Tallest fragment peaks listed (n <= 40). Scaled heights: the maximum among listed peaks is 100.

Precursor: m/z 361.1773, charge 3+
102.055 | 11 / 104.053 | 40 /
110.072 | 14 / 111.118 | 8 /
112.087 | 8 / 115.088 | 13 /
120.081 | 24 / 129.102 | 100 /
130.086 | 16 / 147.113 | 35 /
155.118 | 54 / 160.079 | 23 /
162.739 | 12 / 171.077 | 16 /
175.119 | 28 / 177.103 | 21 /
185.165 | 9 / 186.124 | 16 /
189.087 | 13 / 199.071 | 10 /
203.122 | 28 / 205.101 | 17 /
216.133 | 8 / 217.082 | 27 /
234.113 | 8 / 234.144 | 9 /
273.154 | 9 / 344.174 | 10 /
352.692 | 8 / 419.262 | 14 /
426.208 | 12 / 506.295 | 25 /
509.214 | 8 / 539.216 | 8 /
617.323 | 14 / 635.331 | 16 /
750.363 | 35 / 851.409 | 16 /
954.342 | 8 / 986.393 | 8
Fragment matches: 102.055 = immonium E; 104.053 = immonium M; 129.102 = y1-H2O; 130.086 = y1-NH3; 147.113 = y1; 203.122 = a2; 216.133 = y2-H2O; 234.144 = y2; 273.154 = int. SGK; 419.262 = y4; 426.208 = y8^2; 506.295 = y5; 617.323 = y6-H2O; 635.331 = y6; 750.363 = y7; 851.409 = y8
Assignment: VMTDESGKSK
Conf.: almost certain, 99%
Other contenders: -
Modified residues: none
Molecular formula: C43H76N12O18S
Theoretical neutral mass: 1080.5121 Da
Precursor error: -1.9 ppm
Bonds covered: 7 of 9
Measured neutral mass: 1080.510 Da

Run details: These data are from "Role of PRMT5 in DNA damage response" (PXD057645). The sample was taken from Homo sapiens. Proteins were subjected to digestion with trypsin. For these measurements the instrument was Orbitrap Exploris 240 and fragmentation was done by HCD.